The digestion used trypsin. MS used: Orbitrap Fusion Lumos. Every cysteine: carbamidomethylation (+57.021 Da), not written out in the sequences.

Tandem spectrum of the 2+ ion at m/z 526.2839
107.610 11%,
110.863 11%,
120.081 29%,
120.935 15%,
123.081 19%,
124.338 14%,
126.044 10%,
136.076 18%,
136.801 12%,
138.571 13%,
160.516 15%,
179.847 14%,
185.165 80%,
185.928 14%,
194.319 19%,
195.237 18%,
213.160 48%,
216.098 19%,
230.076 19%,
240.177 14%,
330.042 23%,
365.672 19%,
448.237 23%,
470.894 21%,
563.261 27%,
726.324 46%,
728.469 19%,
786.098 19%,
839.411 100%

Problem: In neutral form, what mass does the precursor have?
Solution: Multiplying (m/z − 1.00728) by 2 gives a neutral mass of 1050.553 Da.

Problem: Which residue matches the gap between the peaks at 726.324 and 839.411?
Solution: Taking the difference yields 113.087, in agreement with leucine or isoleucine (L/I), residue mass 113.084.

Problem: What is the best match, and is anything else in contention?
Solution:
  LVLYDCLR [99%]

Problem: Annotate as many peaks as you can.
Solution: 136.076 (imm Y), 185.165 (a2), 213.160 (b2), 448.237 (y3), 563.261 (y4), 726.324 (y5), 839.411 (y6)